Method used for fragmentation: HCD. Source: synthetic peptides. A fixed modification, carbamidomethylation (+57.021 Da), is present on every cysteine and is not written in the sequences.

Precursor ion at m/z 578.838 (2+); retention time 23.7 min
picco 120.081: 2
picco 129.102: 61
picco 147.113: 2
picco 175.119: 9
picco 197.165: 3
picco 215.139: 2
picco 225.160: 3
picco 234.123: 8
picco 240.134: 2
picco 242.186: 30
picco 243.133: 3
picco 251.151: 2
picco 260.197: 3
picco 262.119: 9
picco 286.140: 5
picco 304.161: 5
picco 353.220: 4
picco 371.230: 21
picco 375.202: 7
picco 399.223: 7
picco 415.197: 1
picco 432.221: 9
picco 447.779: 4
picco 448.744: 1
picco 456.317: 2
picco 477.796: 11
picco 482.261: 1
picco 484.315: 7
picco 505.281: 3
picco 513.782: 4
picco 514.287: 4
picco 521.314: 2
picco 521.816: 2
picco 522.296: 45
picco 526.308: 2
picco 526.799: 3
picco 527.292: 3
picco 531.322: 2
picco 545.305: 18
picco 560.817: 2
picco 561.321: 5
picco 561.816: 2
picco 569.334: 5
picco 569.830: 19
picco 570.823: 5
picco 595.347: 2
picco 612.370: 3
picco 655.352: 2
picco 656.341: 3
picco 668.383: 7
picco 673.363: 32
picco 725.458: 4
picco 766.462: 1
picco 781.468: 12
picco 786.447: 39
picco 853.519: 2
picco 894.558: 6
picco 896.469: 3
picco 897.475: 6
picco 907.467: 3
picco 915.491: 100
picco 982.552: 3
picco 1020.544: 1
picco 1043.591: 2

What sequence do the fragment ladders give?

Precursor neutral mass is 1155.661 Da (m/z 578.838, charge state 2+).

The y series goes from the C-terminus, and its starting value is water plus a proton (19.018):
y1 175.119: +156.101 = R
y2 304.161: +129.042 = E
y3 432.221: +128.060 = Q
y4 545.305: +113.084 = L/I
y5 673.363: +128.058 = Q
y6 786.447: +113.084 = L/I
y7 915.491: +129.044 = E
y8 1043.591: +128.100 = K
From the final y ion to the whole peptide (MH+): 113.08 = L/I

The b-ion series, read from the N-terminus, with a start of 1.007 (one proton):
b2 242.186: +241.179 = perhaps K + L/I (order unknown)
b3 371.230: +129.044 = E
b4 484.315: +113.085 = L/I
b5 612.370: +128.055 = Q
b6 725.458: +113.088 = L/I
b7 853.519: +128.061 = Q
b8 982.552: +129.033 = E
Remainder from the last b ion to MH+ minus water: 156.11 = R

The peptide assignment is LKEIQLQER, for which the calculated mass is 1155.661 Da. The mass differences alone cannot distinguish L from I.

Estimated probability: 99%
Peak identities: 175.119 = y1, 215.139 = int(EI-CO), 225.160 = b2-NH3, 242.186 = b2, 243.133 = int(EI), 304.161 = y2, 353.220 = b3-H2O, 371.230 = b3, 415.197 = y3-NH3, 432.221 = y3, 456.317 = a4, 484.315 = b4, 513.782 = y8-NH3^2, 514.287 = y8-NH3^2 iso1, 522.296 = y8^2, 527.292 = y4-H2O, 545.305 = y4, 569.830 = prec-H2O^2, 595.347 = b5-NH3, 612.370 = b5, 655.352 = y5-H2O, 656.341 = y5-NH3, 673.363 = y5, 725.458 = b6, 786.447 = y6, 853.519 = b7, 897.475 = y7-H2O, 915.491 = y7, 982.552 = b8, 1043.591 = y8